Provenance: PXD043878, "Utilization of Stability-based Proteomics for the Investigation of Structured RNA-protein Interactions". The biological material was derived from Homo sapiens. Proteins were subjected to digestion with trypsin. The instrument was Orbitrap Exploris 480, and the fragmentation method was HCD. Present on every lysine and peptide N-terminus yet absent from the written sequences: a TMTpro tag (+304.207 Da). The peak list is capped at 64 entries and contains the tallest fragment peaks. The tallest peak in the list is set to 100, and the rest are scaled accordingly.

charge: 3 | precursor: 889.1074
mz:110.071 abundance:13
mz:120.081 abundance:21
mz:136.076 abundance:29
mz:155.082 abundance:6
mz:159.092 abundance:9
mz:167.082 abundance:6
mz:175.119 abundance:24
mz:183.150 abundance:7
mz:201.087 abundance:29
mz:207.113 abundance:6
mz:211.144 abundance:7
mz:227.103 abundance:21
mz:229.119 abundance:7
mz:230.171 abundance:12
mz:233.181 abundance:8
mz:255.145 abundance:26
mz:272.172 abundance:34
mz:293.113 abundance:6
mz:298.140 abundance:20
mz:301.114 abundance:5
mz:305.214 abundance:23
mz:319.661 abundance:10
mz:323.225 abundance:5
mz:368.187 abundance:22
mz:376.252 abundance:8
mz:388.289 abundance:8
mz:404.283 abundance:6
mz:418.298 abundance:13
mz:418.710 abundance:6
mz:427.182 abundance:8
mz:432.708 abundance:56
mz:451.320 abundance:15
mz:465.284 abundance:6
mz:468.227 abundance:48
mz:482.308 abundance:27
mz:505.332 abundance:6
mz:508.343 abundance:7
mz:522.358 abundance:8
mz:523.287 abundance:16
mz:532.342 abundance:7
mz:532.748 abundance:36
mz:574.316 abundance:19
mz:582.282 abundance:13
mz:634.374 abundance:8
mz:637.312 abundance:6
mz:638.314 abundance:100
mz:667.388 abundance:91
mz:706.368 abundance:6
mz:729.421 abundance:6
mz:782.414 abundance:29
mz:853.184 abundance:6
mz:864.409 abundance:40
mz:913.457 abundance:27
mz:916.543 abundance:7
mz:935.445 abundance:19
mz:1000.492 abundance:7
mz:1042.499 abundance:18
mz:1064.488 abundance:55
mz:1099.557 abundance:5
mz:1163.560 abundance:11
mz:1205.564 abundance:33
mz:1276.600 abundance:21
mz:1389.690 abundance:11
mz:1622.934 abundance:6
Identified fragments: y1 +R 175.119 | y2 +P 272.172 | y4 +PL 482.308 | y6 +GQ 667.388 | y7 +N(deam) 782.414 | y8 +M 913.457 | y9 +E 1042.499 | y10 +Y 1205.564 | y11 +A 1276.600 | y12 +L 1389.690 | b1 +A 376.252 | b2 +M(ox) 523.287 | b3 +D 638.314 | b5 +PE 864.409 | b6 +A 935.445 | b7 +E 1064.488 | b8 +V 1163.560 | y2-17 255.145 | y4-17 465.284 | b3-64 574.316 | b7-64 1000.492 | b8-64 1099.557 | int(PL-28) 183.150 | int(EA) 201.087 | int(PL) 211.144 | int(PE) 227.103 | int(EV) 229.119 | int(YE) 293.113 | int(PEA) 298.140 | int(N(deam)GQ) 301.114 | int(PEAE) 427.182 | Y immonium 136.076 | tag ion 305.214
Assignment: AM(ox)DPEAEVLLAYEMN(deam)GQPLPR, 0.99
PTMs: oxidation on M2 and deamidation on N15 | Intensity explained: 67% | Backbone bonds with an ion: 17 of 20 | Protein: Sulfite oxidase, mitochondrial (SUOX, P51687) | Location: 339-359 | Order not fixed by the main ion series: P4-E5, G16-Q17, P18-L19